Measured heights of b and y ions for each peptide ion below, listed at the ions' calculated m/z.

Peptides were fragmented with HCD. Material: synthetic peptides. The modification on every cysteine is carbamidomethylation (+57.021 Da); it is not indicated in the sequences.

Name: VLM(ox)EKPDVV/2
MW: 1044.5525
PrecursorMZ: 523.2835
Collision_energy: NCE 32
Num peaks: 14
118.086 230 y1
213.160 360 b2
217.155 120 y2
360.195 110 b3
415.210 100 b7++
417.207 100 y7++
429.234 390 y4
473.749 300 y8++
557.329 210 y5
686.372 300 y6
829.412 250 b7
833.407 999 y7
928.481 110 b8
946.491 170 y8

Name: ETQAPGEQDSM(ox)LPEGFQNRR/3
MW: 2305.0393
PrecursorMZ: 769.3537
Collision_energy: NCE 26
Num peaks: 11
359.156 60 b3
430.193 70 b4
502.257 20 y8++
675.833 30 y11++
733.346 20 y12++
797.376 40 y13++
861.897 10 y14++
890.408 70 y15++
938.934 999 y16++
974.453 170 y17++
1038.482 40 y18++

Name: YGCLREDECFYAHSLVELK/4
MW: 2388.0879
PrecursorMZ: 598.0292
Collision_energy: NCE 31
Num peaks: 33
147.113 340 y1
221.092 190 b2
260.197 559 y2
325.658 10 b5++
381.123 70 b3
389.239 60 y3
413.245 190 y7++
447.692 10 b7++
448.764 80 y8++
488.308 70 y4
512.214 10 b8++
530.295 90 y9++
592.229 30 b9++
601.392 60 y5
603.830 80 y10++
632.637 50 y15+++
665.763 30 b10++
670.331 120 y16+++
683.845 80 y11++
688.424 270 y6
723.675 310 y17+++
742.682 999 y18+++
748.366 30 y12++
825.483 210 y7
894.377 10 b7
894.859 40 b14++
896.520 150 y8
951.401 40 b15++
1000.935 10 b16++
1023.420 30 b8
1059.583 80 y9
1206.652 10 y10
1330.519 30 b10